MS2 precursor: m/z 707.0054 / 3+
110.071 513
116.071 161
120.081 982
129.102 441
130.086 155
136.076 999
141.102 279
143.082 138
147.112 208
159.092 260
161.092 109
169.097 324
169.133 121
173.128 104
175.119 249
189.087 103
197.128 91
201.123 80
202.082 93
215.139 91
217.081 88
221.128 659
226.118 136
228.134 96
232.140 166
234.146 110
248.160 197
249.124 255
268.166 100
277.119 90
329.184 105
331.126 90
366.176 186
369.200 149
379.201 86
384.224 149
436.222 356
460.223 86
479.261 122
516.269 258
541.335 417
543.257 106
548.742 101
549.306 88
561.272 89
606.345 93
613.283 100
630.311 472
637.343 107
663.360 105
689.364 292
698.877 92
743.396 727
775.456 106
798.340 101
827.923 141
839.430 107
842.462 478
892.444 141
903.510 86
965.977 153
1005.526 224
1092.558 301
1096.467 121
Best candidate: APVWNDDTQSYVLNFHGR (firm, 99%)
Chemical formula: C95H135N27O29 | Precursor error: +1.2 ppm | Backbone bonds with an ion: 12 of 17 | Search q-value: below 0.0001 | Taxon: Mus musculus | Neutral mass: 2117.994 Da | Residues whose order the peaks leave open: A1-P2, W4-D7, T8-Q9
Peak assignments:
136.076	imm. Y
120.081	imm. F
743.396	y_6
110.071	imm. H
842.462	y_7
630.311	y_5
169.097	b_2
1092.558	y_9
141.102	a_2
159.092	imm. W
516.269	y_4
175.119	y_1
1005.526	y_8
232.140	y_2
369.200	y_3
1096.467	b_10-H2O
169.133	PV-CO internal
189.087	DT-CO internal
798.340	b_7
613.283	y_5-NH3
268.166	b_3
228.134	LN internal
197.128	PV internal
217.081	DT internal

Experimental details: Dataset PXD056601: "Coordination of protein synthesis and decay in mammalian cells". Taxon: Mus musculus. Protease for the digest: trypsin. For these measurements the instrument was Orbitrap Exploris 480 and fragmentation was done by HCD.